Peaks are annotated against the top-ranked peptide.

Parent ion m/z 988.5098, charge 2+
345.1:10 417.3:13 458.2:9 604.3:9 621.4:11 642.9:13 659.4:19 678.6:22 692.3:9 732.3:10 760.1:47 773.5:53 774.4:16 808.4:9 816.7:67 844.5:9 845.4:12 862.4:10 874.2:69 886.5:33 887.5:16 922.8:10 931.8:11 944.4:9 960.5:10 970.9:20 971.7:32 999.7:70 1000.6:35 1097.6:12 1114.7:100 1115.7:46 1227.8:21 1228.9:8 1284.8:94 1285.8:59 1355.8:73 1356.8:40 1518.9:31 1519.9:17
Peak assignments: 417.3 (y3 +LER), 659.4 (y5 +NK), 773.5 (y6 +N), 886.5 (y7 +I), 999.7 (y8 +L), 1114.7 (y9 +D), 1227.8 (y10 +I), 1284.8 (y11 +G), 642.9 (y11++), 1355.8 (y12 +A), 678.6 (y12++), 1518.9 (y13 +Y), 760.1 (y13++), 816.7 (y14++ +L), 874.2 (y15++ +D), 931.8 (y16++ +D), 345.1 (b3 +NDD), 458.2 (b4 +L), 621.4 (b5 +Y), 692.3 (b6 +A), 862.4 (b8 +GI), 1097.6 (y9-NH3), 604.3 (b5-NH3), 732.3 (b7-NH3), 844.5 (b8-H2O), 845.4 (b8-NH3), 960.5 (b9-NH3), 774.4 (y6 M+1), 887.5 (y7 M+1), 1000.6 (y8 M+1), 1115.7 (y9 M+1), 1228.9 (y10 M+1), 1285.8 (y11 M+1), 1356.8 (y12 M+1), 1519.9 (y13 M+1)
ID: NDDLYAGIDLINNKLER (99%)
Formula: C85H138N24O30
Monoisotopic mass: 1975.0011 Da
Error: +2.0 ppm
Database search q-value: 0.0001
From protein: Ribosome hibernation promotion factor (hpf, Q99VM3)
Organism: Staphylococcus aureus

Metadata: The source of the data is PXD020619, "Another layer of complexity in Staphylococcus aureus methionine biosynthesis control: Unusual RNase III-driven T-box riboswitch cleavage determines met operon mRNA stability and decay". Organism(s): Staphylococcus aureus subsp. aureus str. Newman. Protein digestion was performed with trypsin. Fragmentation by CID. Low-resolution MS/MS; allow 0.5 m/z on fragment masses.